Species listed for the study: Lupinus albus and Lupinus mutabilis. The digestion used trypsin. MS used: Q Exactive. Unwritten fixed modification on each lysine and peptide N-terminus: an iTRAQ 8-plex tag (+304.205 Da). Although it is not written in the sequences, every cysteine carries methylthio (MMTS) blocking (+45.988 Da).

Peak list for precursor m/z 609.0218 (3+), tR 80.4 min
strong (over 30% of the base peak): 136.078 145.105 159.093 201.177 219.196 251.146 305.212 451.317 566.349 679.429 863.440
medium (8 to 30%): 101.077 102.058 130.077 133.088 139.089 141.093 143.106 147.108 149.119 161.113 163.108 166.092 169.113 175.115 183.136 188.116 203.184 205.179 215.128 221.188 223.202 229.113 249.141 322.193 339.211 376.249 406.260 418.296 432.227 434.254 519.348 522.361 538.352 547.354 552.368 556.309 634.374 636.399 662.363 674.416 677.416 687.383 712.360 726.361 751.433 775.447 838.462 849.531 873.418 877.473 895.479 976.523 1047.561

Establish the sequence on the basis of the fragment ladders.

The precursor appears at m/z 609.0218 with charge 3+; its neutral mass is 1824.044 Da.

The y ions, taken from the C-terminus, build up from water plus a proton (19.018):
y1 451.317: +432.299 = K(+304.21)
y2 566.349: +115.032 = D
y3 679.429: +113.080 = L/I
y5 849.531: +170.102 = maybe A + V, or G + L/I; order not shown
From the last y ion up to MH+: 975.52 = an unresolved gap

b ladder as read from the N-terminus, with a proton (1.007) as the base:
b1 406.260: +405.253 = T with the terminal +304.21
b2 519.348: +113.088 = L/I
b3 634.374: +115.026 = D
b5 863.440: +229.066 = maybe D + N; order not shown
b6 976.523: +113.083 = L/I
b7 1047.561: +71.038 = A

Across the two ladders, b 1047.561 to the complement of y 679.429: 99.07 = V

Together the steps give TLD[229.066]LAVLDK, with each open stretch written as its mass. Mass does not tell L from I, so L stands for either.

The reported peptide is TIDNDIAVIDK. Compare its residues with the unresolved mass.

Gap 229.066 -> ND (229.070)
Its calculated mass is 1824.045 Da, and the precursor gives 1824.044.

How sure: near certain
Fragment assignments:
mz,ion
305.212,tag ion
406.260,b1
451.317,y1
519.348,b2
566.349,y2
634.374,b3
679.429,y3
849.531,y5
863.440,b5
976.523,b6
1047.561,b7